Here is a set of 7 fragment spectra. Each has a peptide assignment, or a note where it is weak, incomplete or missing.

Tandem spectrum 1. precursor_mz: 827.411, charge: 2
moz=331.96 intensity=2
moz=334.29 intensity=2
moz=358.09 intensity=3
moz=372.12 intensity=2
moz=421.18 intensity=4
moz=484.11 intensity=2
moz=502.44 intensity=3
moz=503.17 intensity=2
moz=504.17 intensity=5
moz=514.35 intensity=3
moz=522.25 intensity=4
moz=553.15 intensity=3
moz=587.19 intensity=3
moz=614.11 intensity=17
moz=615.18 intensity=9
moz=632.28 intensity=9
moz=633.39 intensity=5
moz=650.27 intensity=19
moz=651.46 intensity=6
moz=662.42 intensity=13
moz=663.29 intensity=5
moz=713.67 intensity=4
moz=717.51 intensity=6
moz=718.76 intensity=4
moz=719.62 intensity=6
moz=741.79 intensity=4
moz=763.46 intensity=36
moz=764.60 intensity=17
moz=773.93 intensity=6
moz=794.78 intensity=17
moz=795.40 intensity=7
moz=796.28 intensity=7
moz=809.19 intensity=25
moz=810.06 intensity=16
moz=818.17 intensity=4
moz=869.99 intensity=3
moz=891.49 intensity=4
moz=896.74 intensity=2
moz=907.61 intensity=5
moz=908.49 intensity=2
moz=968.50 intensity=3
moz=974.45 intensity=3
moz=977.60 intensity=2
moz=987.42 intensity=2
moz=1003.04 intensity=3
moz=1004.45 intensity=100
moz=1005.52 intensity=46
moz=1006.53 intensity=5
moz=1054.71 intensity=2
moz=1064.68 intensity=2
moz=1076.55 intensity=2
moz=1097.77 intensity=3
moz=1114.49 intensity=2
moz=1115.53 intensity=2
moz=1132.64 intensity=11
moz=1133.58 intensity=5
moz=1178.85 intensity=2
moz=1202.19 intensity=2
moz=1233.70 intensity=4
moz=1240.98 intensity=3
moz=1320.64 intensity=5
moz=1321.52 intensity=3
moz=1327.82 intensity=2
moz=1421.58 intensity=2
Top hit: GM(+31.99)ISTQPGSTPLASFK, probability 0.85
Explained intensity: 61%
Order not shown by the fragments: G1-M2, G8-S9, P11-K16
Fragment ions:
- b4+, 421.18
- b5-H2O+, 504.17
- b5+, 522.25
- b6-H2O+, 632.28
- b6+, 650.27
- b6+ 13C, 651.46
- y6+, 662.42
- y6+ 13C, 663.29
- y14++, 717.51
- y7+, 763.46
- y7+ 13C, 764.60
- b9+, 891.49
- y9+, 907.61
- y9+ 13C, 908.49
- b10-H2O+, 974.45
- y10+, 1004.45
- y10+ 13C, 1005.52
- y11+, 1132.64
- y11+ 13C, 1133.58
- y12+, 1233.70
- y13+, 1320.64
- y13+ 13C, 1321.52

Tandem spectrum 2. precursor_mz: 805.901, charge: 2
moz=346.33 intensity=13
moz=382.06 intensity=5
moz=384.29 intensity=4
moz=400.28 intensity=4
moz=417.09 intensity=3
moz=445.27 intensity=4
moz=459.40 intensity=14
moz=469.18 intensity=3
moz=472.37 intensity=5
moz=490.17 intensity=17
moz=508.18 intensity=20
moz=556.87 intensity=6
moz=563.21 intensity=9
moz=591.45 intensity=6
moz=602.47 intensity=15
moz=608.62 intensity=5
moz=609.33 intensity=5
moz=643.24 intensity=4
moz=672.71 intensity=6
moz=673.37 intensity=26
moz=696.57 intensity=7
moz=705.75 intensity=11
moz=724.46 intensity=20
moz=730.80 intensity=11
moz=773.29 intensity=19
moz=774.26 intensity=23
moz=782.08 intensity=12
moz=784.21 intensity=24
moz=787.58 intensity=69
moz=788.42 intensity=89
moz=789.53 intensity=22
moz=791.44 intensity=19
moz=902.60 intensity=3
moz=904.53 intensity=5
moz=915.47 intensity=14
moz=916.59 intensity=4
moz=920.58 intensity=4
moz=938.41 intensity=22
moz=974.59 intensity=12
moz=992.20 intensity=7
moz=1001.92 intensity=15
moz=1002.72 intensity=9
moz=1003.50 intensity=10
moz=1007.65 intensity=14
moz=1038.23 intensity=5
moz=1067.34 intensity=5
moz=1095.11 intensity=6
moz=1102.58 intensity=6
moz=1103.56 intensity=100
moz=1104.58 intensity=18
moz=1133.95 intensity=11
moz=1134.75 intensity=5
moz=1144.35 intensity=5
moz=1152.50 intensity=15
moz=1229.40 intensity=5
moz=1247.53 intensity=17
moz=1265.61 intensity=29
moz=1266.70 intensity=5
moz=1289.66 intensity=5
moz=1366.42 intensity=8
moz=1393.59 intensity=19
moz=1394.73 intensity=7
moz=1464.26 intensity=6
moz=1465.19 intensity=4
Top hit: SSM(+15.99)SVTSLEAE(+14.02)LQAK, probability 0.90
Explained intensity: 43%
Order not shown by the fragments: S1-M3, S4-V5, L8-E9, A14-K15
Fragment ions:
- y3+, 346.33
- y4+, 459.40
- b5-H2O+, 490.17
- b5+, 508.18
- y5+, 602.47
- b6+, 609.33
- y6+, 673.37
- b8-H2O+, 791.44
- y8+, 915.47
- y8+ 13C, 916.59
- b9+, 938.41
- y10+, 1103.56
- y10+ 13C, 1104.58
- b11+, 1152.50
- b12-H2O+, 1247.53
- b12+, 1265.61
- b12+ 13C, 1266.70
- y12+, 1289.66
- b13+, 1393.59
- b13+ 13C, 1394.73

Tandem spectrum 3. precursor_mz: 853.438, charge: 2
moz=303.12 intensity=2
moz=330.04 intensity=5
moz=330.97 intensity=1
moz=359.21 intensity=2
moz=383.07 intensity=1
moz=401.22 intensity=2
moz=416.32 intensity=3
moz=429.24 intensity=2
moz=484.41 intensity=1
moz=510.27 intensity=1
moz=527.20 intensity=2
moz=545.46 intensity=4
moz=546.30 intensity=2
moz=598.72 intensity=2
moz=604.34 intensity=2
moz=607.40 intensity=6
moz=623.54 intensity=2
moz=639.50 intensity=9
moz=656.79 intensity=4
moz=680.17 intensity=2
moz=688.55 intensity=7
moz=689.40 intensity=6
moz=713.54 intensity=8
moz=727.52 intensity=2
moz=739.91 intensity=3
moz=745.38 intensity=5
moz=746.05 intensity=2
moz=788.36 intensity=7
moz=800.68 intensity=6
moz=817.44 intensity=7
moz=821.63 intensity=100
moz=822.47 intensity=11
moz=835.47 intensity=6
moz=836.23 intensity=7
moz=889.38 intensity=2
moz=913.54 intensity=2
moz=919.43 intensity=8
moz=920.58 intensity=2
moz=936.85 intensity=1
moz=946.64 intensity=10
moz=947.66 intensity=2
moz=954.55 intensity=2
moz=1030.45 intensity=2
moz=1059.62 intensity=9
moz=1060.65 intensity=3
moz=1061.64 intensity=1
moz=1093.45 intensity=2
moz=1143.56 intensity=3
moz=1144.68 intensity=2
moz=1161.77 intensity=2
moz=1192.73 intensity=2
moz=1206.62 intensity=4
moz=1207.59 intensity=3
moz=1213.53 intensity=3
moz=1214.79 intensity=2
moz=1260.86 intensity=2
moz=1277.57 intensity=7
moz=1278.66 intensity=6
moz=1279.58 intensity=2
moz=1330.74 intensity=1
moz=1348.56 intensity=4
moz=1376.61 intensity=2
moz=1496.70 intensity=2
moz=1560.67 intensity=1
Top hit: SELVAM(+15.99)LEEE(+14.02)ELRK, probability 0.45; else SELVAM(+15.99)LEE(+14.02)EELRK, probability 0.45
Fragment ions (top candidate):
- b3+, 330.04
- y3+, 416.32
- y4+, 545.46
- y4+ 13C, 546.30
- y10++, 639.50
- y5+, 688.55
- y12++, 745.38
- y6+, 817.44
- y7+, 946.64
- y7+ 13C, 947.66
- y8+, 1059.62
- y8+ 13C, 1060.65
- b10-H2O+, 1143.56
- b10-H2O+ 13C, 1144.68
- y9+, 1206.62
- y9+ 13C, 1207.59
- y10+, 1277.57
- y10+ 13C, 1278.66

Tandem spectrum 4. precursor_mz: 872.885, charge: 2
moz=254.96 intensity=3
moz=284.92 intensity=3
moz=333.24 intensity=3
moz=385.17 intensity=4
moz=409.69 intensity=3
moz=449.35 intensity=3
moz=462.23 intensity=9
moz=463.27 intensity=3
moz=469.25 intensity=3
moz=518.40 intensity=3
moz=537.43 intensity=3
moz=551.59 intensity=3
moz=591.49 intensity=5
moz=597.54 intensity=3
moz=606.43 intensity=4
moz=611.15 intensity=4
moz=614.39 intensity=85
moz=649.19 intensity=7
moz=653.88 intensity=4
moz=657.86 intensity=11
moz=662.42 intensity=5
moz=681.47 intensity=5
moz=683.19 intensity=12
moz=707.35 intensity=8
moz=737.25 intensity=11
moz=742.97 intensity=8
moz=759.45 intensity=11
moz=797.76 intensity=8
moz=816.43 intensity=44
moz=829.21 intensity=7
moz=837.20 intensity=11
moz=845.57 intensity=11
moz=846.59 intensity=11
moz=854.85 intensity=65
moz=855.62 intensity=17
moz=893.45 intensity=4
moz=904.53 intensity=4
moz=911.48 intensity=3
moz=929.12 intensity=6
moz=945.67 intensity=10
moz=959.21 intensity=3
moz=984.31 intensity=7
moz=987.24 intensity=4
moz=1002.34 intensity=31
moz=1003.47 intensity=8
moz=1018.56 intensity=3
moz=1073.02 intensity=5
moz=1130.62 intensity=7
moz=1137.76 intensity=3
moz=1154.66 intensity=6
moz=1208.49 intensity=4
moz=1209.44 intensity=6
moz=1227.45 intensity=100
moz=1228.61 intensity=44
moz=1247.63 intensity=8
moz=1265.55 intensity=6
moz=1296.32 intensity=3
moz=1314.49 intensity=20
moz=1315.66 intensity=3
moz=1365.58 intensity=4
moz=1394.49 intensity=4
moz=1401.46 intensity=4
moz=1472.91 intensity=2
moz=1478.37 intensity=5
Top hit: E(+14.02)EASSPGAGEGPAEEGTR, probability 0.45; else EE(+14.02)ASSPGAGEGPAEEGTR, probability 0.45
Fragment ions (top candidate):
- b2-H2O+, 254.96
- y3+, 333.24
- y4+, 462.23
- y4+ 13C, 463.27
- b5+, 518.40
- y11++, 537.43
- y13++, 614.39
- y14++, 657.86
- y6+, 662.42
- y16++, 737.25
- y7+, 759.45
- y8+, 816.43
- b10-H2O+, 911.48
- y9+, 945.67
- y10-H2O+, 984.31
- y10+, 1002.34
- y10+ 13C, 1003.47
- y12+, 1130.62
- b13+, 1154.66
- y13-H2O+, 1209.44
- y13+, 1227.45
- y13+ 13C, 1228.61
- b14-H2O+, 1265.55
- y14+, 1314.49
- y14+ 13C, 1315.66
- b15-H2O+, 1394.49

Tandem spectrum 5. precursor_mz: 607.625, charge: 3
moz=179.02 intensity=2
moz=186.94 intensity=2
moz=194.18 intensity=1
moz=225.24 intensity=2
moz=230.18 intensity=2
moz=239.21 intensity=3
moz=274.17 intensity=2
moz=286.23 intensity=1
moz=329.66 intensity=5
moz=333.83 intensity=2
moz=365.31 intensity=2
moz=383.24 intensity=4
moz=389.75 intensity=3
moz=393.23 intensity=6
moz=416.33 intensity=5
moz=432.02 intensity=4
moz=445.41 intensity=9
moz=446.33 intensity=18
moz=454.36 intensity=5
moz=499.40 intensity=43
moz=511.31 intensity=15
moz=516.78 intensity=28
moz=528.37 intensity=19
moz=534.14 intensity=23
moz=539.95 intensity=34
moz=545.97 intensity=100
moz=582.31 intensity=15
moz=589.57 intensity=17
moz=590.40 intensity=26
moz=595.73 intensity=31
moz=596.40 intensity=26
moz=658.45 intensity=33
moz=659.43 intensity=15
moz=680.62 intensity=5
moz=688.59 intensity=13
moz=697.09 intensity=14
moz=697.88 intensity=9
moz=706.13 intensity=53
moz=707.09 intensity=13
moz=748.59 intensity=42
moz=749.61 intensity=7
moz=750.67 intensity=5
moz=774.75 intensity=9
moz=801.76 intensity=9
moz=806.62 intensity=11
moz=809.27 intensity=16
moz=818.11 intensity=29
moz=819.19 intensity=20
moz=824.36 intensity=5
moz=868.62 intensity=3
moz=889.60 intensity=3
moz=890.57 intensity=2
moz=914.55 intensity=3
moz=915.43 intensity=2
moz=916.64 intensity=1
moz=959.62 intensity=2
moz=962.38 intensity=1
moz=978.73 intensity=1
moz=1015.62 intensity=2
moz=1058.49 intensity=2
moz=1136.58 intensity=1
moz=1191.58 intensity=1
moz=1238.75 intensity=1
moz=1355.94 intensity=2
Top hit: SVSHGSNHTQKPDE(+14.02)QR, probability 0.80; else SVSHGSNHTQKPD(+14.02)EQR, probability 0.05
Fragment ions (top candidate):
- y5++, 329.66
- b4-H2O+, 393.23
- b9-H2O++, 445.41
- y3+, 446.33
- b9++, 454.36
- y8-H2O++, 499.40
- y13+++, 516.78
- y14-H2O+++, 539.95
- y14+++, 545.97
- b11++, 582.31
- y5+, 658.45
- y5+ 13C, 659.43
- b13++, 688.59
- y12-H2O++, 697.09
- y12++, 706.13
- y13++, 774.75
- b8+, 806.62
- y14-H2O++, 809.27
- y14++, 818.11
- b15++, 824.36
- b9-H2O+, 889.60
- b9-H2O+ 13C, 890.57
- y7+, 914.55
- y7+ 13C, 915.43
- y8+, 1015.62

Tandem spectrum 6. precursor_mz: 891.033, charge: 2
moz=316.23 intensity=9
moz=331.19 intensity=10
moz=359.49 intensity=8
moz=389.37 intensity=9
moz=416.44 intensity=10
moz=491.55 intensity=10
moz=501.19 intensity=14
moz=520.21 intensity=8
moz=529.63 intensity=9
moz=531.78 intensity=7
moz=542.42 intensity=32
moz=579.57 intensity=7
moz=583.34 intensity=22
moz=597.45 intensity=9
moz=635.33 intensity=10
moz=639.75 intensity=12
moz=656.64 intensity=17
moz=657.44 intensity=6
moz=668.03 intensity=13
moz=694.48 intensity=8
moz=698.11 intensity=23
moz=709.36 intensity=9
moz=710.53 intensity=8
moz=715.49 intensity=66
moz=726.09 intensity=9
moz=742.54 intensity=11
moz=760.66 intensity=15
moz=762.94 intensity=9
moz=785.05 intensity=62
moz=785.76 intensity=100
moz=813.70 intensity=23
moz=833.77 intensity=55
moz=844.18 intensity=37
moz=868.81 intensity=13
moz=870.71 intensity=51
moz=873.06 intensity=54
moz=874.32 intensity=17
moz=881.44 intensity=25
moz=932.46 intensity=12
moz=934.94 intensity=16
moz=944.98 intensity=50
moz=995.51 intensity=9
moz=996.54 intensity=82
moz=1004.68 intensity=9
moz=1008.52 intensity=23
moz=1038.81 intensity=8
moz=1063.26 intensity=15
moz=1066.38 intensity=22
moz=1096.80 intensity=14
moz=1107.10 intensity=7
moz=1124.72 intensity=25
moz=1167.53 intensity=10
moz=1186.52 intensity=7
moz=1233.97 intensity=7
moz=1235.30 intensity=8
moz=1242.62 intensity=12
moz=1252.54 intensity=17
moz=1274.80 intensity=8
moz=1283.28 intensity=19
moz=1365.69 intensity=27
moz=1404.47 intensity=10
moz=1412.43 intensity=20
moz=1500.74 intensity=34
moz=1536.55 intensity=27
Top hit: (+42.01)-LFLLQQPLAPSGLTLK, probability 0.85
Explained intensity: 22%
Order not shown by the fragments: F2-L3, P7-L8, P10-K16
Fragment ions:
- a4+, 501.19
- y7+, 715.49
- y15++, 813.70
- b8+, 995.51
- y10+, 996.54
- b9+, 1066.38
- y11+, 1124.72
- y12+, 1252.54
- y13+, 1365.69

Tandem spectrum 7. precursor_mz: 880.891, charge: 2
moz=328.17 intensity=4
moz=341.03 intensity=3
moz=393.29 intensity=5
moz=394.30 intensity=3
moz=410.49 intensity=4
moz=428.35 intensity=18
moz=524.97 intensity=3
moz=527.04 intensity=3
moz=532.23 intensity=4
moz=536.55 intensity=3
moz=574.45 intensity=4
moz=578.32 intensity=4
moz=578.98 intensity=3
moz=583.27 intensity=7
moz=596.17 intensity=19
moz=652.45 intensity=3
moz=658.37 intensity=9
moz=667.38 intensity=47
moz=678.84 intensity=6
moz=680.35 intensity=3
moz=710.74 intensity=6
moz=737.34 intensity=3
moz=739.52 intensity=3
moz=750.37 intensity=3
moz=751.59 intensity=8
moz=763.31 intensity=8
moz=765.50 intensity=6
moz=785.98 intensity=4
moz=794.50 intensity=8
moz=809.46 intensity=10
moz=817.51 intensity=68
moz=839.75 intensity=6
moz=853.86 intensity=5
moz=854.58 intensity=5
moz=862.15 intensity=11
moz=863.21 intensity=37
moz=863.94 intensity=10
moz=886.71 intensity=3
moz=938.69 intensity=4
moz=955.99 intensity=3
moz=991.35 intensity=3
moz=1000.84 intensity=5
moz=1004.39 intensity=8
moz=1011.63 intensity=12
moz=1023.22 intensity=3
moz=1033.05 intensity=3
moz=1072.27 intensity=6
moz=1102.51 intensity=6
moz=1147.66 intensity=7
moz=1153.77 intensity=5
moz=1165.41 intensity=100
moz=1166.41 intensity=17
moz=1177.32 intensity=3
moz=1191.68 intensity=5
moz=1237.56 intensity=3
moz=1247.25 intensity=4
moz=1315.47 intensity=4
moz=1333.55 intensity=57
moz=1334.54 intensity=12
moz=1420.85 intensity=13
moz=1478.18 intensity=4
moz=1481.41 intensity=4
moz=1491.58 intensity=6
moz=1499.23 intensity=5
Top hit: (+26.02)-ENASPAPGTTAEEAM(+15.99)SR, probability 0.85
Explained intensity: 52%
Order not shown by the fragments: E1-N2, P5-A6, P7-G8, A11-R17
Fragment ions:
- b3+, 341.03
- b4+, 428.35
- b6-H2O+, 578.32
- y11++, 583.27
- b6+, 596.17
- y13-H2O++, 658.37
- y13++, 667.38
- b8+, 750.37
- y16-H2O++, 794.50
- y7+, 809.46
- y9+, 1011.63
- y11-H2O+, 1147.66
- y11+, 1165.41
- y11+ 13C, 1166.41
- y13+, 1333.55
- y14+, 1420.85
- y15+, 1491.58

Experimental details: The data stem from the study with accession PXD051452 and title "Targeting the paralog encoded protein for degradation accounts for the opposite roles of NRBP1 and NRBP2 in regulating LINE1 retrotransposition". Sample origin: Homo sapiens. The study asks how the paralogous pseudokinases NRBP1 and NRBP2 regulate LINE1 retrotransposition. Endogenous NRBP1/2 was immunoprecipitated from MCF-7 cells with an antibody recognising both proteins and compared with a normal rabbit IgG control, in three replicates, to define the interactome. Digestion was done with trypsin. Fragment tolerance: 0.5 m/z.